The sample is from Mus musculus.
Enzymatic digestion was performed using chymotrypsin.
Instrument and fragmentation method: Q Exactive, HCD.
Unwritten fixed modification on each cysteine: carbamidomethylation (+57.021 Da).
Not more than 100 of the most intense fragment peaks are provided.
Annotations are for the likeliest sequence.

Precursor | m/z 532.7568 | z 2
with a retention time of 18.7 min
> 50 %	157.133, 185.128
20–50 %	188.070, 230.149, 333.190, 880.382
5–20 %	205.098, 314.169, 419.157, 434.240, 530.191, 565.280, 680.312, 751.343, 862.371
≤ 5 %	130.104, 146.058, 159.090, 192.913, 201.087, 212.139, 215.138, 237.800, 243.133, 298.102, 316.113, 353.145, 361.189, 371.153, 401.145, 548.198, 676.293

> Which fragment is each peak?
205.10 = y1, 333.19 = y2, 434.24 = y3, 565.28 = y4, 680.31 = y5, 751.34 = y6, 880.38 = y7, 185.13 = b2, 314.17 = b3, 862.37 = y7-H2O, 157.13 = a2, 201.09 = internal EA, 212.14 = internal TK-H2O, 215.14 = internal LE-CO, 230.15 = internal TK, 243.13 = internal LE, 298.10 = internal EAD-H2O, 316.11 = internal EAD, 361.19 = internal MTK, 419.16 = internal ADMT, 159.09 = immonium W

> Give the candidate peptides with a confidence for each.
ALEADMTKW
Match confidence: very strong